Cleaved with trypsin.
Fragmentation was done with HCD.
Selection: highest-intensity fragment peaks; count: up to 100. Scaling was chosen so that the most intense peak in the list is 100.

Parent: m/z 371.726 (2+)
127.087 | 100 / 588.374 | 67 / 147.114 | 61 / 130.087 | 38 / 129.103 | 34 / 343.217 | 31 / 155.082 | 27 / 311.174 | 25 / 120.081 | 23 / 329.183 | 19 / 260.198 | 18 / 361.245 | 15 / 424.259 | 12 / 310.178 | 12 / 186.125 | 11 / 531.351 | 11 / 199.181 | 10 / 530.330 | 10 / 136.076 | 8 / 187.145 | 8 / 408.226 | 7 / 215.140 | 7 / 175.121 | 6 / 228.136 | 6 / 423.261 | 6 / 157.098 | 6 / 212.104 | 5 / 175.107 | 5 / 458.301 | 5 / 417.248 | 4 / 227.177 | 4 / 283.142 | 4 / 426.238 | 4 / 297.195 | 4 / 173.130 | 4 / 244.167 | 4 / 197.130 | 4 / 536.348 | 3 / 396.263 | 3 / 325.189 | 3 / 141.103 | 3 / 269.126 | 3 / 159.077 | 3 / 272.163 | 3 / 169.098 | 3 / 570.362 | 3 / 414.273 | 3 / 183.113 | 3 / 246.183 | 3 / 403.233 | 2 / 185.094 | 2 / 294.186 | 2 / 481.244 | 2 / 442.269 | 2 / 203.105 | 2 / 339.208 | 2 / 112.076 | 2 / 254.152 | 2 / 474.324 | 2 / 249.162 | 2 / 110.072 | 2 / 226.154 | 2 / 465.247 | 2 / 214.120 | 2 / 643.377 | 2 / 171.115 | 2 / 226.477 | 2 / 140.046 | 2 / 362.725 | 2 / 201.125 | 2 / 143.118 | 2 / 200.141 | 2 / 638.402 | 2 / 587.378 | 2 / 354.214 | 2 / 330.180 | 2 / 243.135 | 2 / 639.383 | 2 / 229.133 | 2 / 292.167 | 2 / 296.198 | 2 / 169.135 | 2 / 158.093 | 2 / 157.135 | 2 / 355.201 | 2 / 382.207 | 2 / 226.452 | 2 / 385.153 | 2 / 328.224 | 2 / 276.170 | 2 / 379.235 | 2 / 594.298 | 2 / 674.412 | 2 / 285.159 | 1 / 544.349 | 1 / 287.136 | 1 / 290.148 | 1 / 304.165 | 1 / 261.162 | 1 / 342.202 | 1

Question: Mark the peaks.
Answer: {"y1 +K": 147.114, "y2 +I": 260.198, "y3 +T": 361.245, "y4 +I": 474.324, "y5 +G": 531.351, "y6 +G": 588.374, "y7++ +P": 343.217, "b2 +GP": 155.082, "b3 +G": 212.104, "b4 +G": 269.126, "b5 +I": 382.207, "y1-H2O": 129.103, "y1-NH3": 130.087, "y6-H2O": 570.362, "b6-H2O": 465.247, "a2": 127.087, "a5": 354.214, "precursor-H2O++": 362.725, "internal GI-CO": 143.118, "internal GI": 171.115, "internal IT-CO": 187.145, "internal IT-H2O": 197.130, "internal IT": 215.140, "internal GGI": 228.136, "internal GIT-H2O": 254.152, "internal GIT": 272.163, "internal PGGI": 325.189, "internal ITI": 328.224, "internal GGIT": 329.183, "internal PGGIT": 426.238}

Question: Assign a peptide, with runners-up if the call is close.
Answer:
#1 GPGGITIK, 99%

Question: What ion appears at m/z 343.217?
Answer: For m/z 343.217, the assignment is y7++: the last 7 residues (PGGITIK), charge 2+.

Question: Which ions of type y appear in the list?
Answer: y1, y2, y3, y4, y5, y6 and y7.